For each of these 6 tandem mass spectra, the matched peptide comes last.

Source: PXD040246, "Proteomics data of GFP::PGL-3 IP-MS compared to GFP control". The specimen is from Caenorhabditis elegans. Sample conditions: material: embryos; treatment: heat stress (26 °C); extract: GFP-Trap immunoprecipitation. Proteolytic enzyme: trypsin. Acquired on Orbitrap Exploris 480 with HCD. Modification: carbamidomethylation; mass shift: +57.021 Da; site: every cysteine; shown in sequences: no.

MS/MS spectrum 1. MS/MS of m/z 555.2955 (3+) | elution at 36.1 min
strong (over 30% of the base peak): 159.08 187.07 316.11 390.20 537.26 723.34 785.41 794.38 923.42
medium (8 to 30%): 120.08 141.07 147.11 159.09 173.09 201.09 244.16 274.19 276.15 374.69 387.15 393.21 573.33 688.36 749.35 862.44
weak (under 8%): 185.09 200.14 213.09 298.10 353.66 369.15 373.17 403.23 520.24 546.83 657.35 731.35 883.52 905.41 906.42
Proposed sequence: QTALHTNLPDGIEVR
ID confidence: good
Next best: -
Mods: none | Precursor neutral mass: 1662.865 Da
Ions assigned: b10-H2O^2+ at 537.26 | y7 at 785.41 | y5 at 573.33 | y6 at 688.36 | y7^2+ at 393.21 | b7-NH3 at 749.35 | b7-H2O^2+ at 374.69 | y2 at 274.19 | b8-NH3 at 862.44 | b2-NH3 at 213.09 | y3 at 403.23

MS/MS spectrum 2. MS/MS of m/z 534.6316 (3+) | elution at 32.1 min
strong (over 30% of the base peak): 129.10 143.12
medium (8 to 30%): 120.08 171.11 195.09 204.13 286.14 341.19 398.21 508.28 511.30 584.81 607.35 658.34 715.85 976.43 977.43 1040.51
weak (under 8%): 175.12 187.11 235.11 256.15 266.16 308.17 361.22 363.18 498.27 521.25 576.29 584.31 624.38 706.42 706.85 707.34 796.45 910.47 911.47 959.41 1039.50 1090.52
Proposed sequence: KKHPEFEVVFVSR
ID confidence: firm
Next best: -
Mods: none | Precursor neutral mass: 1600.873 Da
Ions assigned: b2^2+ at 129.10 | y4 at 508.28 | imm(F) at 120.08 | y5 at 607.35 | y3 at 361.22 | y1 at 175.12 | b8^2+ at 498.27 | y6 at 706.42

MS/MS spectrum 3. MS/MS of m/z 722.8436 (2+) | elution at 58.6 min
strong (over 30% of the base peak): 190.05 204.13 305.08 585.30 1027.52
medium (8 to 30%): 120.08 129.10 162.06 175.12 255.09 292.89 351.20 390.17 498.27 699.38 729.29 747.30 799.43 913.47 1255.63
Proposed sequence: [+42.0106]-M[+15.9949]DLNNTLSFFGK
ID confidence: firm
Next best: -
Mods: acetylation on the N-terminus and oxidation on M1 | Precursor neutral mass: 1443.673 Da
Ions assigned: b1 at 190.05 | b2 at 305.08 | y2 at 204.13 | y5 at 585.30 | y9 at 1027.52 | y11 at 1255.63 | y4 at 498.27 | y3 at 351.20 | y7 at 799.43 | y1-H2O at 129.10 | imm(F) at 120.08 | a3 at 390.17 | b6-H2O at 729.29 | y8 at 913.47 | b6 at 747.30 | a1 at 162.06

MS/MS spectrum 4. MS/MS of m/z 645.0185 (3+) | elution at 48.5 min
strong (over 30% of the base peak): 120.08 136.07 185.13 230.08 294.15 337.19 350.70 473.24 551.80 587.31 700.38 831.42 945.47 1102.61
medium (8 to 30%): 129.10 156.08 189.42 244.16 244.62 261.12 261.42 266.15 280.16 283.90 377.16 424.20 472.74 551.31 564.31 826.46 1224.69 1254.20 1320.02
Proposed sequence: HVHNVIMPSVVTFDLPK
ID confidence: good
Next best: -
Mods: none | Precursor neutral mass: 1932.034 Da
Ions assigned: int FDLP at 473.24 | imm(F) at 120.08 | y10 at 1102.61 | b5^2+ at 294.15 | b6^2+ at 350.70 | b5 at 587.31 | y10^2+ at 551.80 | b6 at 700.38 | b7 at 831.42 | y2 at 244.16 | y1-H2O at 129.10 | b4^2+ at 244.62

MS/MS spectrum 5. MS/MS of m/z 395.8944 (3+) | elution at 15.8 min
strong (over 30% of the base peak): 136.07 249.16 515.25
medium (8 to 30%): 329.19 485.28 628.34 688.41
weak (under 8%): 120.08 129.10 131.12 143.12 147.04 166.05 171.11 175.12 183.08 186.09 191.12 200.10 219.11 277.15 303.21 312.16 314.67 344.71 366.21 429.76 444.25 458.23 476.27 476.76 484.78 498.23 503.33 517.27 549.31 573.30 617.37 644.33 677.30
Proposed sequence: AQQGIANSLKR
ID confidence: good
Next best: -
Mods: none | Precursor neutral mass: 1184.661 Da
Ions assigned: y9-NH3^2+ at 485.28 | y6 at 688.41 | y9-H2O^2+ at 484.78 | y1 at 175.12 | b2 at 200.10 | b2-NH3 at 183.08 | y6^2+ at 344.71 | y8^2+ at 429.76 | y5 at 617.37 | y10-NH3^2+ at 549.31 | y4 at 503.33 | y2 at 303.21

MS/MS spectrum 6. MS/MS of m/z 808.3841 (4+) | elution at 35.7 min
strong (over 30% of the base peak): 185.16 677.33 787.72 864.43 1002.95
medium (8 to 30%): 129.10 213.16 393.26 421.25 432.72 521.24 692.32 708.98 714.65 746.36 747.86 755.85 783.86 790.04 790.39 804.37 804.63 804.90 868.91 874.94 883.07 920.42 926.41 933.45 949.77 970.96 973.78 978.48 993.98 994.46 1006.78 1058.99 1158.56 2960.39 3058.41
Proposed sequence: VLTAAEKDNTDAHQLTYDEHNPFVVCSR
ID confidence: good
Next best: -
Mods: only the fixed ones | Precursor neutral mass: 3229.507 Da
Ions assigned: y7 at 864.43 | a2 at 185.16 | b2 at 213.16 | b18^2+ at 993.98 | y14^2+ at 868.91 | b14^2+ at 747.86 | y7^2+ at 432.72 | y26^3+ at 1006.78 | y4 at 521.24 | y8 at 978.48 | b11 at 1158.56